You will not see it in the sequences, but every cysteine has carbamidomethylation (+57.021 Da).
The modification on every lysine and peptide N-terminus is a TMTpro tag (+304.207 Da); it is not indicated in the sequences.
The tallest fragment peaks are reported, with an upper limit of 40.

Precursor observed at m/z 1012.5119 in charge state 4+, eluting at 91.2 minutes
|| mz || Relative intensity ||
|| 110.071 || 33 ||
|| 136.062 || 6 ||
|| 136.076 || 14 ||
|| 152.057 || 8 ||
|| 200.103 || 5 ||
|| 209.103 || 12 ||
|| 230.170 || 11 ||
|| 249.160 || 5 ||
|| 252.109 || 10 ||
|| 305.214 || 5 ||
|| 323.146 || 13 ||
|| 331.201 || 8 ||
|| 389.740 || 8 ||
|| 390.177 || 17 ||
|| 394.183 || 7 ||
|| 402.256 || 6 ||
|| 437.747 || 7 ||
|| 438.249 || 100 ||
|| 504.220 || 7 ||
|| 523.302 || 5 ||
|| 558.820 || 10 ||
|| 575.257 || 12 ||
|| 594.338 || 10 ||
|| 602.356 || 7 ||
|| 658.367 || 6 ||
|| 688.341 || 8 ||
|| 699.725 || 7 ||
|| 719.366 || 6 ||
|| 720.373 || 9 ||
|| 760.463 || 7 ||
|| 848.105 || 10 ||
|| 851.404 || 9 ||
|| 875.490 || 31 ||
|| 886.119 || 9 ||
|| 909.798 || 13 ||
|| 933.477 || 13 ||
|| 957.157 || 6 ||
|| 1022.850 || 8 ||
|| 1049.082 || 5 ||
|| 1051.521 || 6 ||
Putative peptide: RAEVNGLAAQGKYEGSGEDGGAAAQSLYIANHAY
Reliability: 0.60
Identified fragments:
110.071 → immonium H
136.076 → immonium Y
200.103 → int. GAA
305.214 → cleaved tag
323.146 → int. ANH
331.201 → b3 2+
390.177 → y3
394.183 → int. ANHA
504.220 → y4
575.257 → y5
688.341 → y6
760.463 → b4
851.404 → y7
1051.521 → y9

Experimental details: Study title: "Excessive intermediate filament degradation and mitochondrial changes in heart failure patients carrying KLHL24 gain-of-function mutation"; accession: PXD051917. The sample was taken from Homo sapiens. Enzyme: trypsin. Run on Orbitrap Exploris 480, fragmented with HCD.